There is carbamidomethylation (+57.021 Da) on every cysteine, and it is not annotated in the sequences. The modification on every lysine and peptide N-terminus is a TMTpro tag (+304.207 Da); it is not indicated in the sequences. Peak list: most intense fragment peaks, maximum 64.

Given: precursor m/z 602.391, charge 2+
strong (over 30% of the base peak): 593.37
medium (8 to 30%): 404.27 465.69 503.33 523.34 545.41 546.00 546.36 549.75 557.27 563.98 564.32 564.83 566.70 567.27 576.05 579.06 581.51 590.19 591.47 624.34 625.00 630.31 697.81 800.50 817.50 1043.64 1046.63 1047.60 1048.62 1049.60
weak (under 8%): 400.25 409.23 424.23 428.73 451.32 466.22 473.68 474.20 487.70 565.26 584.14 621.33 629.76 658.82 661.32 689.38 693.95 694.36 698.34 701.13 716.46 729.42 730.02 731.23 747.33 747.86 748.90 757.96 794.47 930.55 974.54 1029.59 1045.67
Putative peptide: VVVSQLVR, 99%
Modifications: only the fixed ones; Molecular formula: C48[13C]7H99N13[15N]2O14; Theoretical neutral mass: 1202.7671 Da; Cleavages seen: 6 of 7; Protein: DNA-directed RNA polymerase subunit beta (rpoB, A0A291QE99)
Peak identities: [(593.37, "precursor-H2O++"), (800.50, "y7+"), (404.27, "b1+"), (503.33, "b2+"), (817.50, "b5+"), (1029.59, "b7+"), (689.38, "b4+"), (930.55, "b6+")]

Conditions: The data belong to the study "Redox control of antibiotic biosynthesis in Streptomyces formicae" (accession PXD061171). The sample was obtained from Streptomyces formicae. The proteins underwent trypsin digestion. Spectra were recorded on Orbitrap Eclipse using CID fragmentation. MS2 resolution: low (0.5 m/z tolerance).